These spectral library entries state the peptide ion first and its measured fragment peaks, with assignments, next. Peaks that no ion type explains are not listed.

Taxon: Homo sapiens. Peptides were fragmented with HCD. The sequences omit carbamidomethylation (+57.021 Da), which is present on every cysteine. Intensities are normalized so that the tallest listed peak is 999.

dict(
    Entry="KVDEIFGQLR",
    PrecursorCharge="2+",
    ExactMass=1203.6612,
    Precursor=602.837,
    peak_list=[(175.1184, 143, "y1"), (473.2805, 165, "y4"), (620.3459, 931, "y5"), (733.4347, 583, "y6"), (862.4728, 384, "y7"), (977.5032, 999, "y8"), (1076.5679, 570, "y9")]
)
Assignment confidence: 99%